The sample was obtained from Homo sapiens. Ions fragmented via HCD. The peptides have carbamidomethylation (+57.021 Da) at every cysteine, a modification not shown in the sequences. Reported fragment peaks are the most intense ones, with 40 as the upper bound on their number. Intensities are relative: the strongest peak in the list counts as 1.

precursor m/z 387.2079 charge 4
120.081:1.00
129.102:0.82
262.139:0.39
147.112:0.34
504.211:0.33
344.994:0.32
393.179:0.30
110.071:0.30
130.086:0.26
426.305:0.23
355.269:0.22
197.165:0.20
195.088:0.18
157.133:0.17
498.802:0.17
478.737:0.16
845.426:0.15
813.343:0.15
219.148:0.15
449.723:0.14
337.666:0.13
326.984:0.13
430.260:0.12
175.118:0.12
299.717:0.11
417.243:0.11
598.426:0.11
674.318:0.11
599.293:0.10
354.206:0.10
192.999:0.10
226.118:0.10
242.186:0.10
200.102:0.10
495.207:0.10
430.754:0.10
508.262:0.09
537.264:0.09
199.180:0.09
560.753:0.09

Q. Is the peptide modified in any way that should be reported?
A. No, none to report.

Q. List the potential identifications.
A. KIIALGHSGFEMDK [0.99]

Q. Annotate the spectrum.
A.
ion	m/z
H immonium	110.07
F immonium	120.08
y1-H2O	129.10
y1-NH3	130.09
y1	147.11
int. GH	195.09
b2	242.19
y2	262.14
b3	355.27
y3	393.18
b4	426.31
b9-H2O^2+	430.26
b9-NH3^2+	430.75
y9-H2O^2+	495.21
y9^2+	504.21
y10^2+	560.75
y7	813.34

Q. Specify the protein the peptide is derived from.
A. 5'-nucleotidase (NT5E, P21589), residues 214 to 227.

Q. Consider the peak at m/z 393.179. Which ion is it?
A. Peak at m/z 393.179, assigned y3: the last 3 residues (MDK), charge 1+.

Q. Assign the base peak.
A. At m/z 120.081 the ion is F immonium, which denotes the immonium ion of phenylalanine.

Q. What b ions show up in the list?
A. b2, b3 and b4.